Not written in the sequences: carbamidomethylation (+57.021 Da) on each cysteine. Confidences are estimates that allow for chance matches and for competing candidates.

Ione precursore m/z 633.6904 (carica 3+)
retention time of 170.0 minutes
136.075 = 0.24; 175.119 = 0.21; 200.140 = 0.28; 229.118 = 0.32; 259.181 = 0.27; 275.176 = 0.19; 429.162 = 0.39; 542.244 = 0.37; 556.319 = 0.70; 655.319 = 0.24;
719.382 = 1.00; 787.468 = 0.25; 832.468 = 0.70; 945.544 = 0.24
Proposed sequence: (+26.02)-TEGDLLLSVLLYGQPVR
Match probability: 90%
Modified residues: an acetaldehyde adduct on the N-terminus
Precursor mass error: -1.0 ppm
Explained intensity: 77%
Backbone bonds with an ion: 7 of 16
Source protein: Tripartite motif-containing protein 3 (Trim3, Q9R1R2)
Taxon: Mus musculus
Precursor neutral mass: 1898.049 Da
Peaks accounted for: 175.119 [y1], 556.319 [y5], 719.382 [y6], 832.468 [y7], 945.544 [y8], 429.162 [b4], 542.244 [b5], 229.118 [a2], 136.075 [imm(Y)]

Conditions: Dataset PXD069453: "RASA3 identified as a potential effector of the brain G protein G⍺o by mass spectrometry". Organism of origin: Mus musculus. Recorded for this sample: material: whole brain lysate immunoprecipitate; treatment: anti-Gαo IP, GDP; dose: 100 µM nucleotide; extract: gel plug in-gel tryptic digest. Digested with trypsin. MS/MS acquired on Q Exactive Plus.